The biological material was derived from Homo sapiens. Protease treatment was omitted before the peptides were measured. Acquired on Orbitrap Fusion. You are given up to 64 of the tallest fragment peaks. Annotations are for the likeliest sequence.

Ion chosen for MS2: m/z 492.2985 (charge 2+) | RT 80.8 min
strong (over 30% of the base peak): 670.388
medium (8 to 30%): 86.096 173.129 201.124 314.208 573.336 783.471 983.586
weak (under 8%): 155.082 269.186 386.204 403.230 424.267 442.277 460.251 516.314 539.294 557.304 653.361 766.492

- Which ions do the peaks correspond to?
  - y3, 403.230
- y4, 516.314
- y5, 573.336
- y6, 670.388
- y7, 783.471
- b2, 201.124
- b3, 314.208
- y3-NH3, 386.204
- y6-NH3, 653.361
- a2, 173.129
- parent, 983.586
- int. PG, 155.082
- int. PGIR, 424.267
- int. PGIRD, 539.294
- immonium L/I, 86.096

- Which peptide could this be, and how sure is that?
  SLLPGIRDL
Match confidence: secure

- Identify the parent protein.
  Puromycin-sensitive aminopeptidase (NPEPPS, P55786), residues 600 to 608.

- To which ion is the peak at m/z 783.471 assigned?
  The ion y7 gives the peak at m/z 783.471; it corresponds to the last 7 residues (LPGIRDL), charge 1+.

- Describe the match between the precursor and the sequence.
  That is an error of +1.3 ppm, since the calculated m/z is 492.2978.